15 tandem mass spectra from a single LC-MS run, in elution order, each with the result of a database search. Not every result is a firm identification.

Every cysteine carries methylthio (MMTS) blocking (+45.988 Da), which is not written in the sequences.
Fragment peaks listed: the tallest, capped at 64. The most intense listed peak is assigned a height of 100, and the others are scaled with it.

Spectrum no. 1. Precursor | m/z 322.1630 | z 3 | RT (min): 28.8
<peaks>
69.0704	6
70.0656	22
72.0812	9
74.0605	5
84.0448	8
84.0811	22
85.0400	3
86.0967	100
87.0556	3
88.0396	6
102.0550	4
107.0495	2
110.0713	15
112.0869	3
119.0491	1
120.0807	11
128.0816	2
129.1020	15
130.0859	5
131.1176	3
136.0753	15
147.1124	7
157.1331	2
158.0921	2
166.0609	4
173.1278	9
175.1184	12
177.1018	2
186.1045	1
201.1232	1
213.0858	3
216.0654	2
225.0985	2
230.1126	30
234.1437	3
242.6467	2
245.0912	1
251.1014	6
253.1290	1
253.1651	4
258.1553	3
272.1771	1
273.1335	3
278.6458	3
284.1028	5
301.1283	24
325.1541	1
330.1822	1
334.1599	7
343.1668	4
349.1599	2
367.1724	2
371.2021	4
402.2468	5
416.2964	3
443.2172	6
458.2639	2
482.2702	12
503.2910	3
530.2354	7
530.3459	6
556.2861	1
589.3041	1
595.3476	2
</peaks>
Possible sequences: none found
Precursor neutral mass: 963.467 Da

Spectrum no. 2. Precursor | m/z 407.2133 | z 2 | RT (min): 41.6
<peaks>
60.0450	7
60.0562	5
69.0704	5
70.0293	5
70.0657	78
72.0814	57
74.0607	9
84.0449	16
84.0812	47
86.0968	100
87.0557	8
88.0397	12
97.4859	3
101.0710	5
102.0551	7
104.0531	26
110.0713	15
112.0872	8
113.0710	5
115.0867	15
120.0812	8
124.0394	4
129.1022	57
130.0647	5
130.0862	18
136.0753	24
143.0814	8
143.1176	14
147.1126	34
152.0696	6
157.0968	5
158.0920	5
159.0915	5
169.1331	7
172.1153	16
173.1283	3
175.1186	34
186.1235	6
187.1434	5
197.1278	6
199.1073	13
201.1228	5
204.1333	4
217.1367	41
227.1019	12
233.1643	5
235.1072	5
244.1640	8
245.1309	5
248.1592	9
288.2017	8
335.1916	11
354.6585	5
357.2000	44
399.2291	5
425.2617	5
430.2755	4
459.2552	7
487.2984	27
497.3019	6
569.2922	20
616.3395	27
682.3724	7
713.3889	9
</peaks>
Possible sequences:
1) MLYASTK: fair, 80%
Precursor neutral mass: 812.412 Da
Assigned peaks: 86.0968 L/I immonium, 129.1022 y1-H2O, 84.0812 K-NH3 immonium, 217.1367 a2, 147.1126 y1, 104.0531 M immonium, 136.0753 Y immonium, 569.2922 y5, 130.0862 y1-NH3, 335.1916 y3, 248.1592 y2, 74.0607 T immonium, 682.3724 y6, 60.0450 S immonium, 245.1309 b2

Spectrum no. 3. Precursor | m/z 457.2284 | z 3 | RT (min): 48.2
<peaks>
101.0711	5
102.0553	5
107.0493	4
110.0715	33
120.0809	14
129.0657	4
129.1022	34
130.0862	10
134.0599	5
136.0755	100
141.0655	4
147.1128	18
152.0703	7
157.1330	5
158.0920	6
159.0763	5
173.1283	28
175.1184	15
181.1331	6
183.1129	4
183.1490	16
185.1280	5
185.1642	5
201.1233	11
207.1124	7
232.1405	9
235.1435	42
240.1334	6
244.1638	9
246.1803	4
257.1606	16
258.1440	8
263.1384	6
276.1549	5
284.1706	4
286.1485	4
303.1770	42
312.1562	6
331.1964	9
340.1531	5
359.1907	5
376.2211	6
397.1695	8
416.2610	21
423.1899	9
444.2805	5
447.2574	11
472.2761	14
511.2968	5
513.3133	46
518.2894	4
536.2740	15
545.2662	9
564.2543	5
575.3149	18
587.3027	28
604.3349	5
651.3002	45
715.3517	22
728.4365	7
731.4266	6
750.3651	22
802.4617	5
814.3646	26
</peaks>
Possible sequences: no confident match
Precursor neutral mass: 1368.663 Da

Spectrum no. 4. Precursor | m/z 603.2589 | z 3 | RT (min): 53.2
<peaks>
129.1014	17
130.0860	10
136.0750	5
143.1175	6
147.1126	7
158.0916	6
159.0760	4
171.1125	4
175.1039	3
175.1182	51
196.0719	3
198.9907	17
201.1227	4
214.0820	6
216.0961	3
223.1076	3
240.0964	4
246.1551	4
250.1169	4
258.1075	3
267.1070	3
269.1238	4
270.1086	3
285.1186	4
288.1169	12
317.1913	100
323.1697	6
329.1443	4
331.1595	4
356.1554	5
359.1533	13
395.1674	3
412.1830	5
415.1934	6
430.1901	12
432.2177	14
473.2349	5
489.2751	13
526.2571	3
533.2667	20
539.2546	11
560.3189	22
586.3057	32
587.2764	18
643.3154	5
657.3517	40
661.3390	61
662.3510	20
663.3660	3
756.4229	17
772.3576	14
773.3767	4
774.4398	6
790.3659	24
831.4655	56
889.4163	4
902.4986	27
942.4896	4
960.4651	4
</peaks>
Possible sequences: no reliable match
Precursor neutral mass: 1806.755 Da

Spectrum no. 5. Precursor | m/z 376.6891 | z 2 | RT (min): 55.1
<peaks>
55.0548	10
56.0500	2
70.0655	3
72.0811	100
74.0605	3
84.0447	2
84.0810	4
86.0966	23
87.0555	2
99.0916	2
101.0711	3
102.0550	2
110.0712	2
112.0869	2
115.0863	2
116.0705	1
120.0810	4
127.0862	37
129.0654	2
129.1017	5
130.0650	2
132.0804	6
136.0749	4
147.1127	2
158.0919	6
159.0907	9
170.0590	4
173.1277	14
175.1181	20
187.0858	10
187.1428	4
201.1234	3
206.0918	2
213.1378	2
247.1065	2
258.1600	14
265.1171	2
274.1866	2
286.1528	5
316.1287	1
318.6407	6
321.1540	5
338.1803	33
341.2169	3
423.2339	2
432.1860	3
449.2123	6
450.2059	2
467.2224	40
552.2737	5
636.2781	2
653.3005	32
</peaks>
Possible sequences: none found
Precursor neutral mass: 751.364 Da

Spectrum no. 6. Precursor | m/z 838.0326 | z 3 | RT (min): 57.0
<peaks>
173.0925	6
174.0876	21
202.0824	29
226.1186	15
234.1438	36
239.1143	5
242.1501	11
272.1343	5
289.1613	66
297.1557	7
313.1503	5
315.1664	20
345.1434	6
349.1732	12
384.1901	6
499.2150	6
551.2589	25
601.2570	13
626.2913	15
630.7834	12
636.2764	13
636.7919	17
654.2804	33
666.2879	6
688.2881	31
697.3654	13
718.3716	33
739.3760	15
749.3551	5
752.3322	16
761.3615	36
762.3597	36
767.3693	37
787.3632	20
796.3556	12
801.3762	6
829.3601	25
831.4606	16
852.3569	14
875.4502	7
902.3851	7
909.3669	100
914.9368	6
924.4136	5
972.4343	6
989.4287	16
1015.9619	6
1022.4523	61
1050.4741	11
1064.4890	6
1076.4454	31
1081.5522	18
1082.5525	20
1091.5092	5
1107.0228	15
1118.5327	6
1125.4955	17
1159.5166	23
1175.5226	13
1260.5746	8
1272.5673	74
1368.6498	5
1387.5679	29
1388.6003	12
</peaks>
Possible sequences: not identified
Precursor neutral mass: 2511.076 Da

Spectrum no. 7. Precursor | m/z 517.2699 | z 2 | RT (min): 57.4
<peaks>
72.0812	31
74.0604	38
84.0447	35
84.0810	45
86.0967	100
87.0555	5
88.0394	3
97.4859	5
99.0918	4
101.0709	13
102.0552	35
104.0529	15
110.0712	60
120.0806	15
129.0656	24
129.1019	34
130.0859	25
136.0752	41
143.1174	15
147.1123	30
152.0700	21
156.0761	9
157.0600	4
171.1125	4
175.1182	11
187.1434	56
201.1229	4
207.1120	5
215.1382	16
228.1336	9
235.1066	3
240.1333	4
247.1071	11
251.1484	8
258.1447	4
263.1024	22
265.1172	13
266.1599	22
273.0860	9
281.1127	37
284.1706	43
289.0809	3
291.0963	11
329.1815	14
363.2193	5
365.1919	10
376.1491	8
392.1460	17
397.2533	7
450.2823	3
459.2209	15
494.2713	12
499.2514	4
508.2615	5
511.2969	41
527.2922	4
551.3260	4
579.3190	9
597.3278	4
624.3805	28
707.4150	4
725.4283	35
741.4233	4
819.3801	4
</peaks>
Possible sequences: none found
Precursor neutral mass: 1032.525 Da

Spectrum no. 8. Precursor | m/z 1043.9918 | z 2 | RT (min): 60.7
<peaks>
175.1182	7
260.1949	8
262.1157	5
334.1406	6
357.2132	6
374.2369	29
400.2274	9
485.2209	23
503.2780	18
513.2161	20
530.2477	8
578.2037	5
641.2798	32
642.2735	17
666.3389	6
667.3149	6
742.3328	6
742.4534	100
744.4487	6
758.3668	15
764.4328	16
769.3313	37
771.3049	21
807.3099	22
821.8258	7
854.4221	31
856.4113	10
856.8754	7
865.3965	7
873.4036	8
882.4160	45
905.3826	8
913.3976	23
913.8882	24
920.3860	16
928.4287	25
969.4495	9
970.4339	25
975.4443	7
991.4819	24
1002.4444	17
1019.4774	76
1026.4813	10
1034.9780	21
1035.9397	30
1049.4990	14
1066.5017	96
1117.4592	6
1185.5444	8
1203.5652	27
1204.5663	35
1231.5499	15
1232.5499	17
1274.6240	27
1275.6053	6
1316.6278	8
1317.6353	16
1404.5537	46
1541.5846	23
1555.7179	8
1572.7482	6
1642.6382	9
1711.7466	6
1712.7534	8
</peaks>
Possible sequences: no reliable match
Precursor neutral mass: 2085.969 Da

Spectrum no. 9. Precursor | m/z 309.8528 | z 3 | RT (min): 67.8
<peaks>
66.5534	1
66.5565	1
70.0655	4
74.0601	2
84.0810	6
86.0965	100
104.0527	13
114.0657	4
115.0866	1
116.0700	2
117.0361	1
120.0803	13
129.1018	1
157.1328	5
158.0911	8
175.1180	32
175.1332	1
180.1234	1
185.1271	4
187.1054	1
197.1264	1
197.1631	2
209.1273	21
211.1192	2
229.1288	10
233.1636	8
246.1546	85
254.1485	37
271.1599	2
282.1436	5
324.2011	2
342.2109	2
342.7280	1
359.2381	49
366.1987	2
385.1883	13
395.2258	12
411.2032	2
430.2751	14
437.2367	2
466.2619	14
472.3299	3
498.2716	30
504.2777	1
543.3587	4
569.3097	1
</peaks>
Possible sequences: unknown
Precursor neutral mass: 926.537 Da

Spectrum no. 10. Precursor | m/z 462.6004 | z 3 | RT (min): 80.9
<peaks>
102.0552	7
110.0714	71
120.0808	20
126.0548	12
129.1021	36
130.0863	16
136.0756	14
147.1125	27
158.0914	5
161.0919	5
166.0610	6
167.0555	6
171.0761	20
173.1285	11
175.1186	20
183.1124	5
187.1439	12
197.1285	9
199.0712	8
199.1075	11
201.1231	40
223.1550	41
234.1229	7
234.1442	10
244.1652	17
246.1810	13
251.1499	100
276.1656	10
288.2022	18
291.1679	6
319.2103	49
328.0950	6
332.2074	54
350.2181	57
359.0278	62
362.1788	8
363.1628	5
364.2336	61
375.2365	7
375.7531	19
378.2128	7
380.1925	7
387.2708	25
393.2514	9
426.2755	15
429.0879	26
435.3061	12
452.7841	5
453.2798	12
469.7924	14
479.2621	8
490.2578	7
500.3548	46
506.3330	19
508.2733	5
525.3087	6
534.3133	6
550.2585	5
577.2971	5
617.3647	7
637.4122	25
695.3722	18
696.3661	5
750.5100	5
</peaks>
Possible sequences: not identified
Precursor neutral mass: 1384.779 Da

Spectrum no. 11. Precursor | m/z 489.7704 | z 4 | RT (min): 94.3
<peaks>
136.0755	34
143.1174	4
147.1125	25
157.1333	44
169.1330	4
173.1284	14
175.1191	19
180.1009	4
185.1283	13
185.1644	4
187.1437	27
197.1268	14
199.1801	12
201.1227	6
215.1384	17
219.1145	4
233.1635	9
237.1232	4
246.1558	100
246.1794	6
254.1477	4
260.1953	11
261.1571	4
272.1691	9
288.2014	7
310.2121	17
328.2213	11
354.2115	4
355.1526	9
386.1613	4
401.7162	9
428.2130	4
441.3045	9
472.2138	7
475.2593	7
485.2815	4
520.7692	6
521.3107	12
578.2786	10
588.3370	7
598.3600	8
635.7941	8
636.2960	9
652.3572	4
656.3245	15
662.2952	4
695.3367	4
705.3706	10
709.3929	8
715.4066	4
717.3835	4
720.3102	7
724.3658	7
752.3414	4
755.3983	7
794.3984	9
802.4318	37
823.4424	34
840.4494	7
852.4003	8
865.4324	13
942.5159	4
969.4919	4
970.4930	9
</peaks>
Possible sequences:
1) ALVDRPALGNFPSKDLDK: fair, 70%
Precursor neutral mass: 1955.052 Da
Assigned peaks: 157.1333 a2, 802.4318 y7, 147.1125 y1, 185.1283 b2, 705.3706 y6, 401.7162 y7 2+, 475.2593 y8 2+

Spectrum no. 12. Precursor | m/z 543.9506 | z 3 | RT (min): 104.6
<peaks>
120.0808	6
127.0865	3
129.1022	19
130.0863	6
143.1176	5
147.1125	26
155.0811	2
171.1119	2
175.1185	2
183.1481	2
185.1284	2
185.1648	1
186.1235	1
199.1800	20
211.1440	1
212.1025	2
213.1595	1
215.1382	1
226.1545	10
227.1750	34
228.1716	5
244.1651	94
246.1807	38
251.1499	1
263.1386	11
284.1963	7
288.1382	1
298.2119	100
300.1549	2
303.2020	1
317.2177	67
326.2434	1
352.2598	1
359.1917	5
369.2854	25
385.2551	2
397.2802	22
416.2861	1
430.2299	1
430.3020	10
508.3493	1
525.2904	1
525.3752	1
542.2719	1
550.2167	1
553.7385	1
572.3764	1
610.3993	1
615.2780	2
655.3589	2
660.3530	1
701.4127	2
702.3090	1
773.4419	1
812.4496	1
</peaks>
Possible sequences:
1) NDKQELELDELVGK: good, 85%
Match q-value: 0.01 | From protein: RNA-binding protein SGN1 (SGN1, P40561) | Precursor neutral mass: 1628.830 Da
Assigned peaks: 147.1125 y1, 129.1022 y1-H2O, 130.0863 y1-NH3, 615.2780 b5, 660.3530 y6, 773.4419 y7, 186.1235 y2-H2O, 303.2020 y3, 416.2861 y4

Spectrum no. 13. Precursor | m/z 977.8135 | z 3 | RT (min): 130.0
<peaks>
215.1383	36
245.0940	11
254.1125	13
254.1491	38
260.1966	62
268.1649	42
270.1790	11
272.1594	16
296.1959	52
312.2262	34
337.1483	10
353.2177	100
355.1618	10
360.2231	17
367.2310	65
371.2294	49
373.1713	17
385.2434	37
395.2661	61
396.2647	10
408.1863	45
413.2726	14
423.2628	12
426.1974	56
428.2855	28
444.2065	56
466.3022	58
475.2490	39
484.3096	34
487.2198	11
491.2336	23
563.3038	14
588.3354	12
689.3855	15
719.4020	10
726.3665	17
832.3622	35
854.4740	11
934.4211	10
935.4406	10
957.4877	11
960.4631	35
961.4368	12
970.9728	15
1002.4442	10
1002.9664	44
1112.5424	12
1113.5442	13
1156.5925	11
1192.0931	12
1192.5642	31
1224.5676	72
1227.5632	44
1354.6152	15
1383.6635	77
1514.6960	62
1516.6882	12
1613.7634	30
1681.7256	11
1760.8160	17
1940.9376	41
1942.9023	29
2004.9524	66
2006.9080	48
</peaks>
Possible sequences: unassigned
Precursor neutral mass: 2930.419 Da

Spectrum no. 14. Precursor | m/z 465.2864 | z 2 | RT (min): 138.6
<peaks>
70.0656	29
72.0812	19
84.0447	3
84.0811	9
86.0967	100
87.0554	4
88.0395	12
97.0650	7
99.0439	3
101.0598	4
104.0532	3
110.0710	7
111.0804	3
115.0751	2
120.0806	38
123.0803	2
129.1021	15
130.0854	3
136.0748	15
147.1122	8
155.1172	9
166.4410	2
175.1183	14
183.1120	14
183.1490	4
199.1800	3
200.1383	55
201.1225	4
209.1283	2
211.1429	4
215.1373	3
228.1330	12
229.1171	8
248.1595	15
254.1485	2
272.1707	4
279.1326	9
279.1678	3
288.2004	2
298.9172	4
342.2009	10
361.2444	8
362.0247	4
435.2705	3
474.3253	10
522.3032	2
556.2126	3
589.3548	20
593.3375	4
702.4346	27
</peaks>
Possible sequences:
1) NLIDLLTK: fair, 75%
Precursor neutral mass: 928.558 Da
Assigned peaks: 86.0967 L/I immonium, 200.1383 a2, 702.4346 y6, 589.3548 y5, 248.1595 y2, 129.1021 y1-H2O, 228.1330 b2, 88.0395 D immonium, 474.3253 y4, 342.2009 internal LID, 84.0811 K-NH3 immonium, 147.1122 y1, 229.1171 internal ID, 361.2444 y3, 87.0554 a1, 201.1225 internal ID-CO, 130.0854 y1-NH3, 215.1373 internal LT

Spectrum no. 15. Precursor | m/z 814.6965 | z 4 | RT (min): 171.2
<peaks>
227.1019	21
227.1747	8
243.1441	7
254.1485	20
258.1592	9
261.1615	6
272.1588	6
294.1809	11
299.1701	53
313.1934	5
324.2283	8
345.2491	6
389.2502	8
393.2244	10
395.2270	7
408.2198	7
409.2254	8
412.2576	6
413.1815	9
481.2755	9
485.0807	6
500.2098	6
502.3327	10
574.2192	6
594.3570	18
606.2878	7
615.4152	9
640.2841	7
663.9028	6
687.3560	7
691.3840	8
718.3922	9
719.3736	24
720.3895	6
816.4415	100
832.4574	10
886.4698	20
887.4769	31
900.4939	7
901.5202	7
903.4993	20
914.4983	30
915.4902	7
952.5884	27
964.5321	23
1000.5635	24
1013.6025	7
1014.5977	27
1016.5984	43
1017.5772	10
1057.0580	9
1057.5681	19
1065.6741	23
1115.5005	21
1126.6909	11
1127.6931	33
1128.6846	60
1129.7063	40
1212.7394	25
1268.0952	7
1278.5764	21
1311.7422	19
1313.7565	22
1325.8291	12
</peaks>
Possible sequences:
1) NALLASLFSPEWVSDANDLFISHLLLNKK: good, 90%
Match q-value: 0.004 | From protein: Cullin-8 (RTT101, P47050) | Precursor neutral mass: 3254.757 Da
Assigned peaks: 299.1701 b3, 914.4983 y16 2+, 952.5884 y8, 1212.7394 y10, 1065.6741 y9, 254.1485 internal LAS-H2O, 1325.8291 y11, 502.3327 y4, 413.1815 internal PEW, 615.4152 y5, 389.2502 y3, 395.2270 b4-NH3, 412.2576 b4, 272.1588 internal LAS, 500.2098 internal SPEW

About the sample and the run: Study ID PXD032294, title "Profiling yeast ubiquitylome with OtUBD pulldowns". The biological source of the sample is Saccharomyces cerevisiae. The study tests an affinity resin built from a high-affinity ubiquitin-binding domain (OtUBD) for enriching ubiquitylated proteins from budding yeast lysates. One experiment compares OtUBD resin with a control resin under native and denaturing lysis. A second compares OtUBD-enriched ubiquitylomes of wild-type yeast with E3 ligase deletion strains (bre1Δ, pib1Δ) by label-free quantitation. Protein cleavage by trypsin. The measurements were made on Q Exactive.